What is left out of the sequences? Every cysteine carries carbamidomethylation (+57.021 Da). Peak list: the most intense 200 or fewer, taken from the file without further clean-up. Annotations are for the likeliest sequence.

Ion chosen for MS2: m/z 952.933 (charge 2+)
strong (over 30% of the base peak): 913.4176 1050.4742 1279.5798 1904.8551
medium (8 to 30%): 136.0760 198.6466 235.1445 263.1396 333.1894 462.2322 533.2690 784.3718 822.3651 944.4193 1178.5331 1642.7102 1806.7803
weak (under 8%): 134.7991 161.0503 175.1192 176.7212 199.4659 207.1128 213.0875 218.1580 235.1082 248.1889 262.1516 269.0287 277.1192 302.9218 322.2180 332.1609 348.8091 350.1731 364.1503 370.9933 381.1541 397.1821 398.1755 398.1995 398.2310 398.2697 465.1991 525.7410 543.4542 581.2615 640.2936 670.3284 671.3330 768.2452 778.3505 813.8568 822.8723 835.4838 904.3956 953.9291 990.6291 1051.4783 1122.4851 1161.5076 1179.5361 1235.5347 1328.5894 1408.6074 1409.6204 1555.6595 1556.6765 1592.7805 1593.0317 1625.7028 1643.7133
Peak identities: 175.1192 [y1]; 262.1516 [y2]; 333.1894 [y3]; 462.2322 [y4]; 533.2690 [y5]; 670.3284 [y6]; 784.3718 [y7]; 913.4176 [y8]; 1050.4742 [y9]; 525.7410 [y9^2]; 1178.5331 [y10]; 1279.5798 [y11]; 640.2936 [y11^2]; 778.3505 [y13^2]; 1642.7102 [y14]; 263.1396 [b2]; 350.1731 [b3]; 1235.5347 [b10]; 822.3651 [b14^2]; 1161.5076 [y10-NH3]; 581.2615 [y10-NH3^2]; 332.1609 [b3-H2O]; 1555.6595 [b13-NH3]; 1625.7028 [b14-H2O]; 235.1445 [a2]; 944.4193 [prec-NH3^2]; 1904.8551 [prec]; 207.1128 [internal SF-CO]; 235.1082 [internal SF]; 277.1192 [internal FE]; 364.1503 [internal SFE]; 381.1541 [internal HEN]; 465.1991 [internal SFET]; 136.0760 [immonium Y]; 671.3330 [y6 M+1]; 822.8723 [b14^2 M+1]; 1051.4783 [y9 M+1]; 1179.5361 [y10 M+1]; 1643.7133 [y14 M+1]
Best candidate: VYSFETQHENHAEASR 0.99
Formula: C81H117N25O29 | Theoretical neutral mass: 1903.8449 Da | Matched intensity: 81% | Bonds covered: 13 of 15 | Stretches of unproven order: V1-Y2, F4-E5

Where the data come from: Conditions of this sample: organism: Treponema phagedenis; material: cell pellet. The enzyme used for digestion was trypsin. The measurements were made on Q Exactive.